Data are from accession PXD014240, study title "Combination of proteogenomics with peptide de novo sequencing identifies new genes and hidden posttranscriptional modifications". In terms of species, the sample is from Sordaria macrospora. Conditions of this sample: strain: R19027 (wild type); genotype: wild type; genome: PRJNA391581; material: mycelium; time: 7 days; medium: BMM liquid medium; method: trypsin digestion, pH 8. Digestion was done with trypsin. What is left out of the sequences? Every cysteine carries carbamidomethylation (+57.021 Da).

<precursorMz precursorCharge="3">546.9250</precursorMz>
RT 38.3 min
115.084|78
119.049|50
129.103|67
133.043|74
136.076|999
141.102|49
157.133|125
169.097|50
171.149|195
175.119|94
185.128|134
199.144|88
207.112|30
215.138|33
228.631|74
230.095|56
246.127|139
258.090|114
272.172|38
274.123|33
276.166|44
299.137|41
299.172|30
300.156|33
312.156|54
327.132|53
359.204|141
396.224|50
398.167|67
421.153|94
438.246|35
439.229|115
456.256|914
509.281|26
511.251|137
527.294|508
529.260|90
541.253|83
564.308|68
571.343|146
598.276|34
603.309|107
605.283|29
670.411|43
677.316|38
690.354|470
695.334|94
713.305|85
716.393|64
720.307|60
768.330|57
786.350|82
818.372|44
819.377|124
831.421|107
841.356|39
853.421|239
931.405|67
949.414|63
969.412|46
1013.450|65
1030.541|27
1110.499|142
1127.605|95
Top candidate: IAADGTPCYYAPPSR
Confidence: very strong
Mods: only the fixed ones; Calculated monoisotopic mass: 1637.7508 Da; Mass error: +1.4 ppm; Matched intensity: 69%; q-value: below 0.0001; Neutral mass: 1637.753 Da; Order not fixed by the main ion series: I1-A2, A3-T6, P13-S14
Peaks accounted for: 136.076: immonium Y | 456.256: y4 | 527.294: y5 | 690.354: y6 | 853.421: y7 | 1110.499: y9 | 359.204: y3 | 511.251: b6-18 | 185.128: b2 | 157.133: a2 | 439.229: y4-17 | 258.090: PC internal | 175.119: y1 | 421.153: PCY internal | 529.260: b6 | 541.253: prec-17^3 | 786.350: b8 | 133.043: immonium C(cam) | 228.631: y4^2 | 931.405: b9-18 | 1013.450: y8 | 949.414: b9 | 768.330: b8-18 | 230.095: PC-28 internal | 327.132: YY internal | 169.097: AP internal | 141.102: AP-28 internal | 299.137: YY-28 internal | 438.246: y4-18 | 509.281: y5-18
Likely interfering peptide: VVEIAPAKDLPTETR, 3+, precursor 546.97. Ions: 199.144: b2 | 276.166: y2 | 603.309: y5 | 716.393: y6 | 831.421: y7 | 1127.605: y10